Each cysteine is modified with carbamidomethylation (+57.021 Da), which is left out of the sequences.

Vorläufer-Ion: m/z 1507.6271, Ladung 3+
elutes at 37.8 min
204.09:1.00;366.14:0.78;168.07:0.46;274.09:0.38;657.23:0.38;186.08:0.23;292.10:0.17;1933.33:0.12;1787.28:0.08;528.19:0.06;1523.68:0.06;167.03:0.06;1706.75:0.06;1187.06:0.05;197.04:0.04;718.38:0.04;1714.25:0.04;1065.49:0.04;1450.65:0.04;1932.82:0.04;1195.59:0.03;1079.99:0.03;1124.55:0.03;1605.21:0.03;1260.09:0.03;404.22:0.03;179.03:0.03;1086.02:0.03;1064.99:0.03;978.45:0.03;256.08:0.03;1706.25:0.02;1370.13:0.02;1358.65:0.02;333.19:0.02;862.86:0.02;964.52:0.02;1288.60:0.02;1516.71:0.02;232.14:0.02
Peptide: ITPNNN[+2350.8304]GTYACFVSNLATGR (probable, 90%)
Modifications: an N-glycan of composition HexNAc4Hex5Fuc1NeuAc2 on N6
Monoisotopic mass: 4519.8577 Da
Bond coverage: 10 of 19
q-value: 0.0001
Residues whose order the peaks leave open: I1-T2, P3-N6, G7-T8, F12-V13, S14-L16, G19-R20
Peak labels: 204.09 (oxonium HexNAc) | 366.14 (oxonium HexHexNAc) | 168.07 (oxonium HexNAc-2H2O) | 274.09 (oxonium NeuAc-H2O) | 657.23 (oxonium HexHexNAcNeuAc) | 186.08 (oxonium HexNAc-H2O) | 292.10 (oxonium NeuAc) | 528.19 (oxonium Hex2HexNAc) | 1187.06 (Y1 2+) | 718.38 (y7) | 1450.65 (Y4 2+) | 1195.59 (y11) | 1124.55 (y10) | 1260.09 (Y1+Fuc 2+) | 404.22 (y4) | 978.45 (y18 2+) | 1358.65 (y12) | 333.19 (y3) | 964.52 (y9) | 1288.60 (Y2 2+) | 1516.71 (y14) | 232.14 (y2)

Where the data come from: Proteins were cut into peptides with trypsin. The method of fragmentation was HCD.